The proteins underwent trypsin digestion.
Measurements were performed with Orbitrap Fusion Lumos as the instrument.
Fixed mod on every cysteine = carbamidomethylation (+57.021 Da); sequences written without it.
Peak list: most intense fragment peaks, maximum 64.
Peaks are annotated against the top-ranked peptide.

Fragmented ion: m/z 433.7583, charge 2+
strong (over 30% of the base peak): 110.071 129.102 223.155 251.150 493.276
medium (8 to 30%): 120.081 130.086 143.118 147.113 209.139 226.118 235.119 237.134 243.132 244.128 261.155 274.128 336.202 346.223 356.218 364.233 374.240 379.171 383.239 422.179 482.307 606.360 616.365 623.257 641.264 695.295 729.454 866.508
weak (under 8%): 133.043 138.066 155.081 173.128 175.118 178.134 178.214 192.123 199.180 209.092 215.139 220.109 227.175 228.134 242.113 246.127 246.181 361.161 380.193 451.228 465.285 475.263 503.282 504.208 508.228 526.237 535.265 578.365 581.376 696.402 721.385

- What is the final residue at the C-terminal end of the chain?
  K, that is, lysine.

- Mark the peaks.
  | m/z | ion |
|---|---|
| 147.11 | y1 |
| 261.16 | y2 |
| 374.24 | y3 |
| 503.28 | y4 |
| 616.37 | y5 |
| 729.45 | y6 |
| 251.15 | b2 |
| 364.23 | b3 |
| 493.28 | b4 |
| 606.36 | b5 |
| 129.10 | y1-H2O |
| 130.09 | y1-NH3 |
| 244.13 | y2-NH3 |
| 346.22 | b3-H2O |
| 475.26 | b4-H2O |
| 223.16 | a2 |
| 578.37 | a5 |
| 866.51 | p |
| 199.18 | internal LL-CO |
| 215.14 | internal LE-CO |
| 227.18 | internal LL |
| 228.13 | internal LN |
| 243.13 | internal LE |
| 356.22 | internal LLE |
| 110.07 | immonium H |

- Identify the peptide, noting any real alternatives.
  HLLELNK
Confidence: 99%